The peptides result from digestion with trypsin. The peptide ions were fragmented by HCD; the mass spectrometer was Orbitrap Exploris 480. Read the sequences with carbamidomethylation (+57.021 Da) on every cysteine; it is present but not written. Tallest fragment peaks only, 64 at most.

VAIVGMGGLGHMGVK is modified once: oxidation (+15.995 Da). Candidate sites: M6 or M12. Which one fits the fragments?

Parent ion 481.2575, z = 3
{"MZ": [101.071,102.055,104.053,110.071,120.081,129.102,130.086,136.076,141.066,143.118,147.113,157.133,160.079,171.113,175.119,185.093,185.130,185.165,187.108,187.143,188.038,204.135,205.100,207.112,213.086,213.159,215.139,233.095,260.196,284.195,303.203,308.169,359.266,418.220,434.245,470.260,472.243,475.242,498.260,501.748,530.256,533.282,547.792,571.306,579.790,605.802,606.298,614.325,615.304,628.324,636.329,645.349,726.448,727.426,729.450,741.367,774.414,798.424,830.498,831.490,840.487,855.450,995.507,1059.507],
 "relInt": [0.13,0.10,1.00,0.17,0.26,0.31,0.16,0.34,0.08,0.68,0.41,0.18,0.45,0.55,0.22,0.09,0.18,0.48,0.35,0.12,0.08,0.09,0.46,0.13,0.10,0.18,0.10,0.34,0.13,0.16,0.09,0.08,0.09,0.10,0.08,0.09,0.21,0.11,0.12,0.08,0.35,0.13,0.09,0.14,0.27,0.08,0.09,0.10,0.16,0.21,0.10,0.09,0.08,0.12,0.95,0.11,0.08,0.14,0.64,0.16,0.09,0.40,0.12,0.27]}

Evidence: y5 at 571.306, y6 at 628.324 and y9 at 855.450. Fits M6. Does not fit M12. The modification is on M6: VAIVGM(ox)GGLGHMGVK.

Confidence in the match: almost certain, 99%
Fragment annotation:
147.113	y1
303.203	y3
434.245	y4
571.306	y5
628.324	y6
798.424	y8
855.450	y9
501.748	y10^2
1059.507	y11
530.256	y11^2
579.790	y12^2
636.329	y13^2
171.113	b2
284.195	b3
129.102	y1-H2O
130.086	y1-NH3
995.507	y11-CH4SO
498.260	y11-CH4SO^2
547.792	y12-CH4SO^2
143.118	a2
104.053	immonium M
110.071	immonium H